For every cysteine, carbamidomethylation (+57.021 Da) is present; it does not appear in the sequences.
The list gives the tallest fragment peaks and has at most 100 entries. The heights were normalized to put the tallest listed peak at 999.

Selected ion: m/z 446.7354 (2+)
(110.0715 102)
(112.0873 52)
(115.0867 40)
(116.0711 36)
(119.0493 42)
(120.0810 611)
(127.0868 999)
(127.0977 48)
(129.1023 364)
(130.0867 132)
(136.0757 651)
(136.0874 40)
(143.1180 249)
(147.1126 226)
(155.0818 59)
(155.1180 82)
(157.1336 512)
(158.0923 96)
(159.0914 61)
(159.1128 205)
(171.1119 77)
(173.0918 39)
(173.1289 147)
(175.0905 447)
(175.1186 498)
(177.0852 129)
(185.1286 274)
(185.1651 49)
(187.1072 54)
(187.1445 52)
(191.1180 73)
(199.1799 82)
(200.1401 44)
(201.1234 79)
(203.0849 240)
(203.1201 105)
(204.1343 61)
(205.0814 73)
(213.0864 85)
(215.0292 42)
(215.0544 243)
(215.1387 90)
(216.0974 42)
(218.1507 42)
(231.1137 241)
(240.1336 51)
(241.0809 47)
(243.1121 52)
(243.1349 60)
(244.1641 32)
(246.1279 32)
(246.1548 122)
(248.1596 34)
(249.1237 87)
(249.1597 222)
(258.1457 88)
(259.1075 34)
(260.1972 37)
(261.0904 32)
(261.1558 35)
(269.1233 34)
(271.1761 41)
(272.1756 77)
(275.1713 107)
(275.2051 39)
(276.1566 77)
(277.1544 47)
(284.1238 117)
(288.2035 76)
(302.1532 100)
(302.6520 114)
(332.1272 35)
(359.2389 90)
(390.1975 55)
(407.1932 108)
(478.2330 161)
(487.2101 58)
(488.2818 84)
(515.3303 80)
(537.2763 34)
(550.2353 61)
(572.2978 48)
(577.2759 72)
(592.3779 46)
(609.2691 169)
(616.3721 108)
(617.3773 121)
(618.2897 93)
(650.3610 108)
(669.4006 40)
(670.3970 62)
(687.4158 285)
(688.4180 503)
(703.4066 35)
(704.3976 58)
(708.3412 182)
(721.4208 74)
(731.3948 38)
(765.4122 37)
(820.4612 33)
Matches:
1. ALVMAMEK	0.99
PTMs: none
Monoisotopic mass: 891.4558 Da
Error: +0.5 ppm
Explained intensity: 18%
Bonds covered: 6 of 7
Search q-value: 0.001
Identified fragments: 157.1336 = a2, 129.1023 = y1-H2O, 185.1286 = b2, 147.1126 = y1, 708.3412 = y6, 609.2691 = y5, 478.2330 = y4, 130.0867 = y1-NH3, 407.1932 = y3, 258.1457 = y2-H2O, 276.1566 = y2

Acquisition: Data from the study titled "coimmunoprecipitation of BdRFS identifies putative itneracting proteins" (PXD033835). Sampled organism(s): Brachypodium distachyon. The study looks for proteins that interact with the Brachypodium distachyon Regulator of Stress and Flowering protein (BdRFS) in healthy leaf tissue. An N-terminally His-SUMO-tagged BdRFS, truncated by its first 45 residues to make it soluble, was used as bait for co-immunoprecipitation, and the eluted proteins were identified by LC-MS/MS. Co-IP eluates run briefly on 12.5% SDS-PAGE, excised as single band, reduced, alkylated, in-gel trypsin digested; nanoLC on C18 PepMap 25 cm, 30 min gradient; Q Exactive HF-X top-15 DDA with HCD. Proteins were cut into peptides with trypsin. The method of fragmentation was HCD.